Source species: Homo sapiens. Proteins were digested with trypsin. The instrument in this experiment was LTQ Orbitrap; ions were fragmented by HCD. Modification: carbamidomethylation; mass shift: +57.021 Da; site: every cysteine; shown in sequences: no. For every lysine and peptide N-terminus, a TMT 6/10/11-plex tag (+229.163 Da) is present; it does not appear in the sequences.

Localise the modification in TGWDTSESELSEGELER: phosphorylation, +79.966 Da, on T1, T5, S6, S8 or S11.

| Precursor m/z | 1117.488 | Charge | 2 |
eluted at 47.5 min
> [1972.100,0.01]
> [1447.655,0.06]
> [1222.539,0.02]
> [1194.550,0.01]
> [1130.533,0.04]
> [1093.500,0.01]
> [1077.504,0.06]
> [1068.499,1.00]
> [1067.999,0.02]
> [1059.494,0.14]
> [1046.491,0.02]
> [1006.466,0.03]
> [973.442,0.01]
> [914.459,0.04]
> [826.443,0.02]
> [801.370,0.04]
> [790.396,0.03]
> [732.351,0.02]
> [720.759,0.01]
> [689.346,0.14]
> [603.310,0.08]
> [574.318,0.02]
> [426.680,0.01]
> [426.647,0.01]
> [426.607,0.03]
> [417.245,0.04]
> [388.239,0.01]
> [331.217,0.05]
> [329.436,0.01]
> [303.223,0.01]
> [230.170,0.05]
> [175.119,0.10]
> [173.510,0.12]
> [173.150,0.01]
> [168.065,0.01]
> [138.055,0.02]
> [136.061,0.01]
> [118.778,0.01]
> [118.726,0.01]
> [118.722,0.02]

Looking at b8+ at 1093.500 and b9+ at 1222.539, the match is with S11, not with S8. What is seen for b7+ at 1006.466, b8+ at 1093.500 and b9+ at 1222.539 fits S11 and does not fit S6. Fits S11, not T5: b5+ at 790.396, b7+ at 1006.466 and b9+ at 1222.539. The site turns out to be S11: TGWDTSESELS[+79.9663]EGELER.

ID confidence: 99%
Ion assignments:
parent-H3PO4++	1068.50
b4+	689.35
y1+	175.12
y5+	603.31
y13-H3PO4+	1447.66
cleaved tag	230.17
b1+	331.22
y10-H3PO4+	1130.53
y8-H3PO4+	914.46
y7-H3PO4+	801.37
y3+	417.25
b5+	790.40
b7+	1006.47
b9+	1222.54
y6+	732.35
b3+	574.32
b2+	388.24
a1+	303.22
b8+	1093.50
a9+	1194.55